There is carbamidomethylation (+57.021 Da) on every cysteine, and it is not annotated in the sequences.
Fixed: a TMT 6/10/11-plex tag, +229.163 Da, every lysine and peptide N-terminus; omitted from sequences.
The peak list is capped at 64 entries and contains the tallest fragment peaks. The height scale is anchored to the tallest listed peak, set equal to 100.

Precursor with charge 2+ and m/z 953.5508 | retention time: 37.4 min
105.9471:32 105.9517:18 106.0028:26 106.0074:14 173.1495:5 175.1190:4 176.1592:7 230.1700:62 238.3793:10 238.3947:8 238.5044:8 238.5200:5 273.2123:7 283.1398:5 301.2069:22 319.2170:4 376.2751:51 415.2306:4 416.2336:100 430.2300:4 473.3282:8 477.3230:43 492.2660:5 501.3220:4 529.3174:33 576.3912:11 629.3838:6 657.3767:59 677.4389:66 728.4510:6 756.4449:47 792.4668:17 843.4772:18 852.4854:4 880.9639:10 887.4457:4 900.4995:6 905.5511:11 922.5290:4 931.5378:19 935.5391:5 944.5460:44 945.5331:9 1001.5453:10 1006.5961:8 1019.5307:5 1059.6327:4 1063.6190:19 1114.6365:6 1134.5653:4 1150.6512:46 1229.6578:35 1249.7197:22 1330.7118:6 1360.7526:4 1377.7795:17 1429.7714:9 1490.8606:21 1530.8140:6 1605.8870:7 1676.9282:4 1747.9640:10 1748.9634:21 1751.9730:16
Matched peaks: 376.2751 [y1 +K], 477.3230 [y2 +T], 576.3912 [y3 +V], 677.4389 [y4 +T], 792.4668 [y5 +D], 905.5511 [y6 +L], 1006.5961 [y7 +T], 1063.6190 [y8 +G], 1150.6512 [y9 +S], 1249.7197 [y10 +V], 1377.7795 [y11 +Q], 1490.8606 [y12 +I], 1605.8870 [y13 +D], 301.2069 [b1 +A], 416.2336 [b2 +D], 529.3174 [b3 +I], 657.3767 [b4 +Q], 756.4449 [b5 +V], 843.4772 [b6 +S], 900.4995 [b7 +G], 1001.5453 [b8 +T], 1114.6365 [b9 +L], 1229.6578 [b10 +D], 1330.7118 [b11 +T], 1429.7714 [b12 +V], 1530.8140 [b13 +T], 1360.7526 [y11-NH3], 273.2123 [a1], 501.3220 [a3], 629.3838 [a4], 728.4510 [a5], 944.5460 [precursor-H2O++], 230.1700 [tag ion]
Match: ADIQVSGTLDTVTK - 0.99
Modifications: only the fixed ones | Elemental formula: C77[13C]8H146N18[15N]2O28 | Calculated mass: 1905.0825 Da | Explained intensity: 74% | Backbone bonds with an ion: 13 of 13 | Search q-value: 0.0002 | Precursor neutral mass: 1905.087 Da

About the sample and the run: Organism(s): Oceanidesulfovibrio marinus. Proteins were digested with trypsin. The instrument in this experiment was Q Exactive Plus; ions were fragmented by HCD.